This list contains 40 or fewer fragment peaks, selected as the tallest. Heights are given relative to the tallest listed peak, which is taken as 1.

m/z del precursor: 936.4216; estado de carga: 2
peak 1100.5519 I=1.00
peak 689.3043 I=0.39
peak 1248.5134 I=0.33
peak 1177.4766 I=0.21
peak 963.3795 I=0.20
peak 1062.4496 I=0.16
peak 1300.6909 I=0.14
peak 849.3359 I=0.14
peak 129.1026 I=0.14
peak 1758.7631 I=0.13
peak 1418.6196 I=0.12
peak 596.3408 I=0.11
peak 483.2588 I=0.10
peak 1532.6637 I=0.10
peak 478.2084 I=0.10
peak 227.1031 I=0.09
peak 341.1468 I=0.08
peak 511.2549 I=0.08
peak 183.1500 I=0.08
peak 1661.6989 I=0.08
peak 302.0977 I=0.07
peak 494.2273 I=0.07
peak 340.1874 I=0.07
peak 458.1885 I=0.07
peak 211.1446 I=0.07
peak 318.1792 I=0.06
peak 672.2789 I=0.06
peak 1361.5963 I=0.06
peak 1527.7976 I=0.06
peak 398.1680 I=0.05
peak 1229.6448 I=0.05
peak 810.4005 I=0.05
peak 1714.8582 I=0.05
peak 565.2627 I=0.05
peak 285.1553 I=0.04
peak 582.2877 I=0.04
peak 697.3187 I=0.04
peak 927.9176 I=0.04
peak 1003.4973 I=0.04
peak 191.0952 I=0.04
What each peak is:
| m/z | ion |
|---|---|
| 318.1792 | y3 +GNK |
| 478.2084 | y4 +C[Carbamidomethyl] |
| 689.3043 | y6 +PN |
| 849.3359 | y7 +C[Carbamidomethyl] |
| 963.3795 | y8 +N |
| 1062.4496 | y9 +V |
| 1177.4766 | y10 +D |
| 1248.5134 | y11 +A |
| 1361.5963 | y12 +L |
| 1418.6196 | y13 +G |
| 1532.6637 | y14 +N |
| 1661.6989 | y15 +E |
| 1758.7631 | y16 +P |
| 211.1446 | b2 +LP |
| 340.1874 | b3 +E |
| 511.2549 | b5 +NG |
| 810.4005 | b8 +LAD |
| 129.1026 | y1-H2O |
| 672.2789 | y6-NH3 |
| 494.2273 | b5-NH3 |
| 183.1500 | a2 |
| 483.2588 | a5 |
| 927.9176 | precursor-NH3 2+ |
| 227.1031 | PE internal |
| 285.1553 | NGL internal |
| 341.1468 | PEN internal |
| 398.1680 | PENG internal |
| 582.2877 | PENGLA internal |
What it could be:
* LPENGLADVNC[Carbamidomethyl]PNC[Carbamidomethyl]GNK: almost certain, 99%
Modifications: carbamidomethylation on C11 and carbamidomethylation on C14 | Molecular formula: C75H122N24O28S2 | Monoisotopic mass: 1870.8302 Da | Precursor mass error: -0.8 ppm | Matched intensity: 65% | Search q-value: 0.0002 | Source protein: Glycine--tRNA ligase (glyQS, A0ABY3Z8X4) | Precursor neutral mass: 1870.829 Da | Order not fixed by the main ion series: P12-N13, G15-K17

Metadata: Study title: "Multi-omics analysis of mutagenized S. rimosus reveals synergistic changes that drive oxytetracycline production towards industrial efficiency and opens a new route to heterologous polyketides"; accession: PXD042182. Biological source: Streptomyces rimosus subsp. rimosus. Sample conditions: material: cells. Enzyme used for proteolysis: trypsin. The mass spectrometer was Q Exactive HF. The peak lists were processed by MaxQuant, which moves fragments of known charge to their 1+ m/z.